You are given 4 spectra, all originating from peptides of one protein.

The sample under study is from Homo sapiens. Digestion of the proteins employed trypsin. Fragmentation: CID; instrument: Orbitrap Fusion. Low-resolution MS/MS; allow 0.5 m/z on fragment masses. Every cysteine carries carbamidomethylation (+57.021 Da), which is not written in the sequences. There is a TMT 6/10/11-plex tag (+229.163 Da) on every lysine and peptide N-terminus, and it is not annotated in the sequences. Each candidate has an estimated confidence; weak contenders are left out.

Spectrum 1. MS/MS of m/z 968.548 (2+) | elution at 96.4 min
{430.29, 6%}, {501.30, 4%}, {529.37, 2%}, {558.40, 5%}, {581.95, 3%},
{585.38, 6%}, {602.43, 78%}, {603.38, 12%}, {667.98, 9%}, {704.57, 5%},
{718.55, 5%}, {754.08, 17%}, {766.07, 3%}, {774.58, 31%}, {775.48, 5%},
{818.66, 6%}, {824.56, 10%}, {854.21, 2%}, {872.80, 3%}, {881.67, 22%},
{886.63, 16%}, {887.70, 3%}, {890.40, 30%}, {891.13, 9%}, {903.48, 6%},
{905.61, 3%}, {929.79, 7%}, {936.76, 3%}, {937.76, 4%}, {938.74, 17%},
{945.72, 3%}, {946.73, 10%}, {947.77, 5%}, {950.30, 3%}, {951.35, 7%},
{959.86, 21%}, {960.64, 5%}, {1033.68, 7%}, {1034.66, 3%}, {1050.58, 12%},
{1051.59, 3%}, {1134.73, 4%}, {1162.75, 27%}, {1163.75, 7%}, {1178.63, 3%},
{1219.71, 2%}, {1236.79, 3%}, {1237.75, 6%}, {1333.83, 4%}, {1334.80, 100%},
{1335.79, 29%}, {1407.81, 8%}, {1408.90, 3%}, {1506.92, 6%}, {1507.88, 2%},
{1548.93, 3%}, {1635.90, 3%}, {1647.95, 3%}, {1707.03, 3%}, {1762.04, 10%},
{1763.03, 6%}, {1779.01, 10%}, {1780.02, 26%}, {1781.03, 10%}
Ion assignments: y5 = 602.43, y7 +GD = 774.58, y8 +E = 903.48, y9 +F = 1050.58, y10(2+) +K = 704.57, y11 +V = 1506.92, y11(2+) = 754.08, y12 +E = 1635.90, y12(2+) = 818.66, b2 +AE = 430.29, b3 +V = 529.37, b4 +K = 886.63, b5 +F = 1033.68, b6 +E = 1162.75, b6(2+) = 581.95, b7 +G = 1219.71, b8 +D = 1334.80, b8(2+) = 667.98, b10 +TL = 1548.93, b11 +V = 1647.95, b11(2+) = 824.56, b12 +N = 1762.04, b12(2+) = 881.67, y5-NH3 = 585.38, a6 = 1134.73, p-H2O(2+) = 959.86, y5 isotope = 603.38, y7 isotope = 775.48, b4 isotope = 887.70, b5 isotope = 1034.66, y9 isotope = 1051.59, b6 isotope = 1163.75, b8 isotope = 1335.79, y11 isotope = 1507.88, b12 isotope = 1763.03
Possible sequences: {"AEVKFEGDTLVNR": "99%"}

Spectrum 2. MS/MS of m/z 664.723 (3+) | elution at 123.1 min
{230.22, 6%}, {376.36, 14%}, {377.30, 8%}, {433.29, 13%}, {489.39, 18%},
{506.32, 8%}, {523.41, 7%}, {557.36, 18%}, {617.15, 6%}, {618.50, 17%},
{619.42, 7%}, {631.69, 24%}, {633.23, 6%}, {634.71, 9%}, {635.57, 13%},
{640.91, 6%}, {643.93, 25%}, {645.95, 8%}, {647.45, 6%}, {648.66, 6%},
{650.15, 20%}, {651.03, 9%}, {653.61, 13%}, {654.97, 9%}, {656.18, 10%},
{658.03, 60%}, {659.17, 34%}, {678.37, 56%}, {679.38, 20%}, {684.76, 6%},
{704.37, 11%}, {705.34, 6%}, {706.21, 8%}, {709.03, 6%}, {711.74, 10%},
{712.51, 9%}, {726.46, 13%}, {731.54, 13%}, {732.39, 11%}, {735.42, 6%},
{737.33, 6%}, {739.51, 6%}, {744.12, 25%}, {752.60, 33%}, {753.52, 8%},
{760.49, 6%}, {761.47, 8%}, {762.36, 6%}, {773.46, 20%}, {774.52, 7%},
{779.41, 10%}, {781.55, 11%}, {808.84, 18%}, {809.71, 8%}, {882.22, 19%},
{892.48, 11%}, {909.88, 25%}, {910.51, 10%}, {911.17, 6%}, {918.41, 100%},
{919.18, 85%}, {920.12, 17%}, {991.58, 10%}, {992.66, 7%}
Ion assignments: y1 +K = 376.36, y2 +L = 489.39, y3 +E = 618.50, y4 +I = 731.54, y9(2+) = 658.03, b2 +FE = 506.32, b4 +GD = 678.37, b5 +T = 779.41, b6 +L = 892.48, b7 +V = 991.58, b9(2+) +NR = 631.69, b11(2+) +IE = 752.60, b5-H2O = 761.47, y12(2+) or b12(2+) = 808.84, y3 isotope = 619.42, b4 isotope = 679.38, b7 isotope = 992.66
Possible sequences: {"FEGDTLVNRIELK": "99%"}

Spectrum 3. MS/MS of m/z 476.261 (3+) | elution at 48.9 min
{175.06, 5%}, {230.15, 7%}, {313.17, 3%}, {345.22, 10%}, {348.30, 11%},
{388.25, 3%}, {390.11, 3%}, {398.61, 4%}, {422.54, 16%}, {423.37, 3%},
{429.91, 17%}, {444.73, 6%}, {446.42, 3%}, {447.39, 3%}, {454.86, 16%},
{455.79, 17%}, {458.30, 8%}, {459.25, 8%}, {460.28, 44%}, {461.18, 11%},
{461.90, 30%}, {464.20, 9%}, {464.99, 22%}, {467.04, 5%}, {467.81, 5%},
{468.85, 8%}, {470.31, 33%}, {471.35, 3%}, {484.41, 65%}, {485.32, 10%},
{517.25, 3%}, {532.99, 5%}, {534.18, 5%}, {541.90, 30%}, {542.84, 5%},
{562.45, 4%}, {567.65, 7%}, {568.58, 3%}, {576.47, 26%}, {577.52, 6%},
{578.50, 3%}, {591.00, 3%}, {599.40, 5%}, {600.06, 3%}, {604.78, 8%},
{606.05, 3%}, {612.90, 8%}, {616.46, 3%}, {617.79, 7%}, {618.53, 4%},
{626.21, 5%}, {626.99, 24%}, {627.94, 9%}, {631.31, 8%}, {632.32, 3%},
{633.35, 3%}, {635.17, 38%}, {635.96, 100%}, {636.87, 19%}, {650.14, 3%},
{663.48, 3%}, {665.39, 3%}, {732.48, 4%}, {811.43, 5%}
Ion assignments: y1 +R = 175.06, y5(2+) = 455.79, y6(2+) +G = 484.41, y7(2+) +D = 541.90, b1 +D = 345.22, b2 +D = 460.28, b3 +G = 517.25, b4 +N = 631.31, b6(2+) +YK = 576.47, b7(2+) +T = 626.99, p-H2O(3+) = 470.31, b2 isotope = 461.18, b4 isotope = 632.32
Possible sequences: {"DDGNYKTR": "99%"}

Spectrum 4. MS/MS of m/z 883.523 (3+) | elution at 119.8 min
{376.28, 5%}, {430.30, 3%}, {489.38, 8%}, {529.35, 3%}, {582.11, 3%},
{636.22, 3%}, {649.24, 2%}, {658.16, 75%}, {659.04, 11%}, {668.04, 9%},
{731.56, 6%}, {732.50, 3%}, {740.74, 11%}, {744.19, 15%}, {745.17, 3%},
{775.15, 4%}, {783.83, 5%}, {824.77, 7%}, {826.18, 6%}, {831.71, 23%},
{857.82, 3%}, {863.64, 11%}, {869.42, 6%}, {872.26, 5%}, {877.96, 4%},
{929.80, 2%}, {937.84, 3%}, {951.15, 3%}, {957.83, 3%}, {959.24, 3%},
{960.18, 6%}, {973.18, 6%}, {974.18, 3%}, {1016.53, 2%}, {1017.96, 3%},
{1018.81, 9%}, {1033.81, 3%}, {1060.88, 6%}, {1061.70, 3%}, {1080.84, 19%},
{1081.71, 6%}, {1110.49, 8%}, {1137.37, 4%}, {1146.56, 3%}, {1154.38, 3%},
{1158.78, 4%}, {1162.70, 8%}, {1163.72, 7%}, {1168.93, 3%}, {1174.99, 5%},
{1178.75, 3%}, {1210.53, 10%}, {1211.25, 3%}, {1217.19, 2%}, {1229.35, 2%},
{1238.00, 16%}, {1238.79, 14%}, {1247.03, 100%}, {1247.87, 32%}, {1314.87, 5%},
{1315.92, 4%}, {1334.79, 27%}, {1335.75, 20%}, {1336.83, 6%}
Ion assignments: y1 +K = 376.28, y2 +L = 489.38, y4 +IE = 731.56, y9 = 1314.87, y9(2+) = 658.16, y11(2+) +GD = 744.19, y14(2+) +KFE = 1060.88, y15(3+) +V = 740.74, y16(2+) +E = 1174.99, b2 +AE = 430.30, b3 +V = 529.35, b5 +KF = 1033.81, b6 +E = 1162.70, b8 +GD = 1334.79, b8(2+) = 668.04, b10(2+) +TL = 775.15, b15(2+) = 1080.84, b16(2+) +L = 1137.37, y4 isotope = 732.50, b6 isotope = 1163.72, y9 isotope = 1315.92, b8 isotope = 1335.75
Possible sequences: {"AEVKFEGDTLVNRIELK": "99%"}

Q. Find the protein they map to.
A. Green fluorescent protein (GFP, P42212, Aequorea victoria).

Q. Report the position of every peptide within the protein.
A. DDGNYKTR (102-109), AEVKFEGDTLVNR (110-122), AEVKFEGDTLVNRIELK (110-126), FEGDTLVNRIELK (114-126).

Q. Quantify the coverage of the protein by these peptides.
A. Coverage by residue: 25 of 238 (11%).